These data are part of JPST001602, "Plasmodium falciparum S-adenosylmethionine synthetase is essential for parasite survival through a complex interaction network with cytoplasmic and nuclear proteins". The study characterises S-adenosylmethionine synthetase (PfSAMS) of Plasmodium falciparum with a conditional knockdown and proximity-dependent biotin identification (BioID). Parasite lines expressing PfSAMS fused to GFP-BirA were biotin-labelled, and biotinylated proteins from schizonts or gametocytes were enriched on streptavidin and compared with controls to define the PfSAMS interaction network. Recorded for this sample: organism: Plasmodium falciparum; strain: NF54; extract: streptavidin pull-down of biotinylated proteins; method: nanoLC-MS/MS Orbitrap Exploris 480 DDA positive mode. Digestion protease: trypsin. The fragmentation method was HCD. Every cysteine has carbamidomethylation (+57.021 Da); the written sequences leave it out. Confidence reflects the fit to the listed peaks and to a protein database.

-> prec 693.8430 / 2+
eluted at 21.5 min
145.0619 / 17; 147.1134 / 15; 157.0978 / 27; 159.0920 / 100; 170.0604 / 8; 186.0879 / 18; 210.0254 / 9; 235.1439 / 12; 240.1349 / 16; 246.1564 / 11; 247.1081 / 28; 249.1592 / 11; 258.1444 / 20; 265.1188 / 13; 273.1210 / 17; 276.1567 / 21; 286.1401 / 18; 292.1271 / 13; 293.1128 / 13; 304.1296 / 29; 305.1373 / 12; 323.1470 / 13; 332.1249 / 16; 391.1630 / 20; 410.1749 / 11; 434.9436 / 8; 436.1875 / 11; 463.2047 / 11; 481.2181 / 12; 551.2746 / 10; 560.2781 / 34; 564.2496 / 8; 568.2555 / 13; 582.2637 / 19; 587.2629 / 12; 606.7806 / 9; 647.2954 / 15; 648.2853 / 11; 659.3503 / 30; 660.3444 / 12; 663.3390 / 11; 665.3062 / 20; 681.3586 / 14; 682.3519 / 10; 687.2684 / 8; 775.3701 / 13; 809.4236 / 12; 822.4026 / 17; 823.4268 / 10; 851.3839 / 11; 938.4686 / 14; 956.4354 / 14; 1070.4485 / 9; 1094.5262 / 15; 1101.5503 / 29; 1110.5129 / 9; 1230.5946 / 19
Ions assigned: 147.11 [y1] | 276.16 [y2] | 1101.55 [y8] | 551.27 [y8^2] | 1230.59 [y9] | 157.10 [b2] | 286.14 [b3] | 663.34 [y5-18] | 258.14 [a3]
Rank 1: GVEYEKLYEEK (99%)
Error: -0.0 ppm; Intensity explained: 18%; Backbone bonds with an ion: 4 of 10; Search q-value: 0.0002